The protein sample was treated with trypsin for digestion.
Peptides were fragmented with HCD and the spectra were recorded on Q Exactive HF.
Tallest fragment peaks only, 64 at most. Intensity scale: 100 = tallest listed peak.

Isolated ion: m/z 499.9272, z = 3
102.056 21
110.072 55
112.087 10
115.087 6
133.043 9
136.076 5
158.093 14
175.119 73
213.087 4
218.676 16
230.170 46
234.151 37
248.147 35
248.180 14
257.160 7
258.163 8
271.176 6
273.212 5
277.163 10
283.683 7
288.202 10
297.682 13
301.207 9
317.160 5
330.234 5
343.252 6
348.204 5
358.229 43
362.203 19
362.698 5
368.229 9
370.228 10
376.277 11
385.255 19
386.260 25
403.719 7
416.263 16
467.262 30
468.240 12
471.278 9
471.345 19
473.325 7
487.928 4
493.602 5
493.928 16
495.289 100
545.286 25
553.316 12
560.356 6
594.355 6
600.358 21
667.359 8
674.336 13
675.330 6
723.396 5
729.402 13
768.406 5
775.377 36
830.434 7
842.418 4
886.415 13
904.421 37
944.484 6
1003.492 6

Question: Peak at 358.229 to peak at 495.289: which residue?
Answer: The spacing of 137.060 matches histidine (H), whose residue mass is 137.059.

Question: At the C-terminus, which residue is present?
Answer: Arginine (R).

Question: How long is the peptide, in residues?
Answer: Residues: 10.

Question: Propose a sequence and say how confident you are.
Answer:
#1 [+229.1629]-QHVETEC[+57.0215]PLR	confident, 99%

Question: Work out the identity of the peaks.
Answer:
mz,ion
102.056,immonium E
110.072,immonium H
112.087,immonium R-17
133.043,immonium C(cam)
158.093,y1-17
175.119,y1
230.170,intact tag
248.147,b2(2+)
271.176,y2-17
288.202,y2
297.682,b3(2+)
330.234,a1
358.229,b1
362.203,b4(2+)
368.229,y3-17
385.255,y3
403.719,b5-18(2+)
468.240,b6-18(2+)
493.928,parent-18(3+)
495.289,b2
545.286,y4
594.355,b3
674.336,y5
723.396,b4
775.377,y6
886.415,y7-18
904.421,y7
1003.492,y8
Likely also present: [+229.1629]-QLEETNHQLR/3 at m/z 499.61, with y3 416.263, b3 600.358, y5 667.359, b4 729.402, y6 768.406, b6 944.484